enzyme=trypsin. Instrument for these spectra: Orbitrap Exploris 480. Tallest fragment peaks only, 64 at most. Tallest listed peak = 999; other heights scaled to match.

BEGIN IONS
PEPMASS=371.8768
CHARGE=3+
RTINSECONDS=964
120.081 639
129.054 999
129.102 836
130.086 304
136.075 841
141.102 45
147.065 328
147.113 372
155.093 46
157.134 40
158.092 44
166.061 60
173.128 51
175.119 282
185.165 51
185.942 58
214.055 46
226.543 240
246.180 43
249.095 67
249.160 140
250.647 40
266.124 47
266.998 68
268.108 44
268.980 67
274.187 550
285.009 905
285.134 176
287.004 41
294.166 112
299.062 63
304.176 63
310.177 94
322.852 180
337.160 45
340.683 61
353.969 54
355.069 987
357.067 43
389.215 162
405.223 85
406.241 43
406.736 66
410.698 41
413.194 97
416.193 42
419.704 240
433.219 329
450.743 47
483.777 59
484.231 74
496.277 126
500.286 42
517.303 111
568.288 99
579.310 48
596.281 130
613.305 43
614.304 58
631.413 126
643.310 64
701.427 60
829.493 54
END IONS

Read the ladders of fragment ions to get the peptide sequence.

Converting the precursor at m/z 371.8768 (3+) to neutral mass gives 1112.609 Da.

y series read C-terminus first; origin at water plus a proton (19.018):
y1 175.119: +156.101 = R
y2 274.187: +99.068 = V
y3 389.215: +115.028 = D
y4 517.303: +128.088 = K
y6 701.427: +184.124 = a gap that could be A + L/I
y7 829.493: +128.066 = Q
Remaining mass between the last y ion and MH+: 284.12 = a gap that could be F + H

The b series goes from the N-terminus, and its starting value is a proton (1.007):
b2 285.134: +284.127 = a gap that could be F + H
b3 413.194: +128.060 = Q
b4 484.231: +71.037 = A

Given the precursor mass, the b ion at 484.231 and the y ion at 517.303 break bonds that are 113.09 apart: L/I

These singly charged ions give only part of the sequence: <gap 284.127>QALKDVR. L is written for L/I.

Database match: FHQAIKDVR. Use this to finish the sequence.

Gap 284.127 -> FH (284.127)
The whole peptide comes to 1112.609 Da, against 1112.609 measured.

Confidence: 0.99
Peak assignments: Imm-F (120.081), y1-NH3 (158.092), y1 (175.119), y4-NH3(2+) (250.647), y2 (274.187), b2 (285.134), y8(3+) (322.852), internal-HQA (337.160), y3 (389.215), y7-H2O(2+) (406.241), y7-NH3(2+) (406.736), b3 (413.194), y8(2+) (483.777), b4 (484.231), y4-NH3 (500.286), y4 (517.303), b5-H2O (579.310), y6 (701.427), y7 (829.493)